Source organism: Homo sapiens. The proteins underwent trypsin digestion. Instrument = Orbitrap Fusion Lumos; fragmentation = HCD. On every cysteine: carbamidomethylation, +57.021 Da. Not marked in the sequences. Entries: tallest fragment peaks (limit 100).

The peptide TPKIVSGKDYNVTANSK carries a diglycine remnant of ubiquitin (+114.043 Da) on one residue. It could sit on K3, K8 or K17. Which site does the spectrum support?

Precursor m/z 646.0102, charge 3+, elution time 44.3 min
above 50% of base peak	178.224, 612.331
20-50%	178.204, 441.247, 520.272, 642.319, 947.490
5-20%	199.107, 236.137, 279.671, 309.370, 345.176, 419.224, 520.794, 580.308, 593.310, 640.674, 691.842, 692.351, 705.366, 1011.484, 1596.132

Supporting ion data: b3 at 441.247, y12^2+ at 642.319 and y13^2+ at 691.842. Fit: K3, not K8. Take b3 at 441.247, y5 at 520.272 and y12^2+ at 642.319: this evidence fits K3 and not K17. The site turns out to be K3: TPK(gg)IVSGKDYNVTANSK.

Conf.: secure
Peak assignments: 612.331 y16^3+; 520.272 y5; 441.247 b3; 642.319 y12^2+; 520.794 b9^2+; 419.224 y4; 1011.484 y9; 593.310 b10-H2O^2+; 691.842 y13^2+; 199.107 b2